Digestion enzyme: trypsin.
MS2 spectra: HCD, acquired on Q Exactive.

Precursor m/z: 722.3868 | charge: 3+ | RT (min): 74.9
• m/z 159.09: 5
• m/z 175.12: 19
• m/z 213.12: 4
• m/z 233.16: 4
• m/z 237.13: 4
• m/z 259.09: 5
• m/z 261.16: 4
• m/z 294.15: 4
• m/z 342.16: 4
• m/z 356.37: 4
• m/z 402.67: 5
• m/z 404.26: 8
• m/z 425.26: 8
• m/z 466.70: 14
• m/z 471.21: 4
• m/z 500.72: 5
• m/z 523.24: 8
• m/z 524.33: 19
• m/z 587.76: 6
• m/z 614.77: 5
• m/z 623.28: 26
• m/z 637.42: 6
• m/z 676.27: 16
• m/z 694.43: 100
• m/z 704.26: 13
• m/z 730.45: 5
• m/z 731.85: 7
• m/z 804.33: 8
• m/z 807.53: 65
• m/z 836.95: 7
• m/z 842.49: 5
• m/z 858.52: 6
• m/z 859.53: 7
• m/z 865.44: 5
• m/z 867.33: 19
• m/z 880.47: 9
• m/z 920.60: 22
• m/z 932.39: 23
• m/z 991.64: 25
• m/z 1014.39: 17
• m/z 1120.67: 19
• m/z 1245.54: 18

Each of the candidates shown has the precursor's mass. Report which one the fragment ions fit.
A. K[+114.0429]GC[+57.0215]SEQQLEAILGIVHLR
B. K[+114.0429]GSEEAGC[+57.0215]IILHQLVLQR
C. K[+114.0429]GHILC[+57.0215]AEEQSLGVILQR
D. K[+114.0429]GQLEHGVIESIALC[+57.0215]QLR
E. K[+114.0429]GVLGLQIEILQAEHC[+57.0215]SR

Candidate A, K[+114.0429]GC[+57.0215]SEQQLEAILGIVHLR.

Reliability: almost certain
Peak assignments: 694.43 y6; 807.53 y7; 623.28 b10^2+; 991.64 y9; 932.39 b7; 920.60 y8; 1120.67 y10; 524.33 y4; 175.12 y1; 1245.54 b10; 676.27 b5; 466.70 b7^2+; 523.24 b8^2+; 425.26 y3; 404.26 y7^2+; 804.33 b6; 637.42 y5; 587.76 b9^2+; 614.77 b10-NH3^2+; 402.67 b6^2+; 237.13 internal VH